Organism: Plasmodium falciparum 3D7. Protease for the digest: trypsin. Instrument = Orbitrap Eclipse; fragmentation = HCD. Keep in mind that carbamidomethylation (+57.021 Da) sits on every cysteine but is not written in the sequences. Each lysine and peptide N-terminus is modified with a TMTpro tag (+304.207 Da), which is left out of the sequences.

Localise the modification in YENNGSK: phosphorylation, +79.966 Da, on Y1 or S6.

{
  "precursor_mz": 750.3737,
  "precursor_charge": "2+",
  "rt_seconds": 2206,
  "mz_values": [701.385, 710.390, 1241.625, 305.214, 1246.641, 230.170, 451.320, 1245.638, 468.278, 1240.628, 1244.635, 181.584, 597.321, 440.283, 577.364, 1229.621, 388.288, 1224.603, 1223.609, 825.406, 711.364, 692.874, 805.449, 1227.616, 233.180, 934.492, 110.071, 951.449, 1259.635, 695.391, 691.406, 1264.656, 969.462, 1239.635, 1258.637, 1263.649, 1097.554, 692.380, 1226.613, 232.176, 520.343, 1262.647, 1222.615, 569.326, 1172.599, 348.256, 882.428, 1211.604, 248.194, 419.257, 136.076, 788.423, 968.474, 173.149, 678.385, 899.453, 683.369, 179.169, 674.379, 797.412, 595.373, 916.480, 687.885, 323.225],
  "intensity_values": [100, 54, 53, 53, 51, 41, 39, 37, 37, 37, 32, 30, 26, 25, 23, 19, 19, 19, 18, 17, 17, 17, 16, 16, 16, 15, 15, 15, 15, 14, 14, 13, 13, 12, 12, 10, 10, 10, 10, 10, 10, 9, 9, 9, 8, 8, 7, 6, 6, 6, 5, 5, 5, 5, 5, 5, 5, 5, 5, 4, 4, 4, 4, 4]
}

S6, not Y1, is consistent with b(1) at 468.278, b(2) at 597.321 and b(4) at 825.406. With the modification at S6, the peptide reads YENNGS(ph)K.

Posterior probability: 99%
Marked peaks: 451.320 is y(1) | 468.278 is b(1) | 597.321 is b(2) | 711.364 is b(3) | 825.406 is b(4) | 882.428 is b(5) | 520.343 is y(2)-H3PO4 | 577.364 is y(3)-H3PO4 | 691.406 is y(4)-H3PO4 | 805.449 is y(5)-H3PO4 | 934.492 is y(6)-H3PO4 | 951.449 is b(6)-H3PO4 | 440.283 is a(1) | 569.326 is a(2) | 683.369 is a(3) | 797.412 is a(4) | 701.385 is precursor-H3PO4++ | 136.076 is immonium Y | 305.214 is intact tag